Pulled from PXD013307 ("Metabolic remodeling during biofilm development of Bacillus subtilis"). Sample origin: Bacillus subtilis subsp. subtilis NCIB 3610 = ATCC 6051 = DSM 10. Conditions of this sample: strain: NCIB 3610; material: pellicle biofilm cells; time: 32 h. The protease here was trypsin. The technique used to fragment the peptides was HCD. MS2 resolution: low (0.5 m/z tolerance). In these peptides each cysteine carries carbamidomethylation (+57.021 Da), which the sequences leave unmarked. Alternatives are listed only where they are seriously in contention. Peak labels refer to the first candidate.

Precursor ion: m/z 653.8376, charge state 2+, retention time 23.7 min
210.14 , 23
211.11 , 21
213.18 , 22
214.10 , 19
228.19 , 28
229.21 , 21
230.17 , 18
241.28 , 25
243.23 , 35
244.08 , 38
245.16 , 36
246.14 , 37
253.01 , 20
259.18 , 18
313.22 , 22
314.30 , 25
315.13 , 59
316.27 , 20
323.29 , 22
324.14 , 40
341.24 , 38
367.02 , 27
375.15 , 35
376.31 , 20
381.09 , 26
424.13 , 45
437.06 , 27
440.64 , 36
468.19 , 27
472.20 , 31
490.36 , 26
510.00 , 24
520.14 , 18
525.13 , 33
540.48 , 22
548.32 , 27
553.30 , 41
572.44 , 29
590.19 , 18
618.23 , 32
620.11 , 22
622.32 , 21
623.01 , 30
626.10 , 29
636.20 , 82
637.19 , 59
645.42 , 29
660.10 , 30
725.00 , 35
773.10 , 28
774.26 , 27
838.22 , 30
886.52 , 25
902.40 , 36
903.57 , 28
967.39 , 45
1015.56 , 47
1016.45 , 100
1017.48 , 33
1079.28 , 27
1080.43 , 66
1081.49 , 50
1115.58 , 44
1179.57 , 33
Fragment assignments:
* 246.14 = y2
* 375.15 = y3
* 490.36 = y4
* 637.19 = y5
* 1079.28 = y9
* 540.48 = y9 2+
* 228.19 = b2
* 341.24 = b3
* 620.11 = y5-NH3
* 210.14 = b2-H2O
* 323.29 = b3-H2O
* 324.14 = b3-NH3
* 313.22 = a3
Peptide candidates:
- KVIELSM[+15.9949]DEAR	almost certain
Calculated mass: 1305.6599 Da; Precursor mass error: +0.6 ppm; Share of listed intensity explained: 19%; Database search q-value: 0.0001; Neutral mass: 1305.661 Da